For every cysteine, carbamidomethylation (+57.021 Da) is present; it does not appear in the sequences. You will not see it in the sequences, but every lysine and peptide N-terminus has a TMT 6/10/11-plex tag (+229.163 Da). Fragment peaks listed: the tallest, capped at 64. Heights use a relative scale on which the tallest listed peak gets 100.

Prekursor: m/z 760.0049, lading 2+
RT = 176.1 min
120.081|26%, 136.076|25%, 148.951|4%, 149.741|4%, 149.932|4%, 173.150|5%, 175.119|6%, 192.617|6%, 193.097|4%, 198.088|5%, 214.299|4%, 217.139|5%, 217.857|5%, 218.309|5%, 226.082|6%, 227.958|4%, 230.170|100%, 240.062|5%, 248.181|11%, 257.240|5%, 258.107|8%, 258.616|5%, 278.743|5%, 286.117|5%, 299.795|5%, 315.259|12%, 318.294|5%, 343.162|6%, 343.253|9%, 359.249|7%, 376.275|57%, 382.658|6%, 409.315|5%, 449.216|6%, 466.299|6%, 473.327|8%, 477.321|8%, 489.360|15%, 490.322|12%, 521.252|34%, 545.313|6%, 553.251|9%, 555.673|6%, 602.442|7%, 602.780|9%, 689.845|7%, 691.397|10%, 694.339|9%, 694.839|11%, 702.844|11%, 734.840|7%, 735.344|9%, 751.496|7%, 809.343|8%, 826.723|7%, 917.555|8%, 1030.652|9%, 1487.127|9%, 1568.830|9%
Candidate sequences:
1. LFSNILILK 98%
Modified residues: only the fixed ones | Theoretical neutral mass: 1517.9951 Da | Taxon: Homo sapiens | Neutral mass: 1517.995 Da
Matched peaks: F immonium = 120.081 | tag ion = 230.170 | a1 = 315.259 | b1 = 343.253 | y1-NH3 = 359.249 | y1 = 376.275 | y2 = 489.360 | b2 = 490.322 | y3 = 602.442 | b4 = 691.397 | p-NH3++ = 751.496 | b7 = 1030.652

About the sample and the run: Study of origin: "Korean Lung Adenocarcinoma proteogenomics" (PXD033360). Organism(s): Homo sapiens. Experimental condition: material: lung tissue; clinical group: never-smoker lung adenocarcinoma without EGFR or ALK alteration; extract: tryptic peptides, high-pH reversed-phase fraction, global proteome; fraction: 15. Proteolytic enzyme: trypsin. Fragment spectra were generated by HCD and measured on Q Exactive.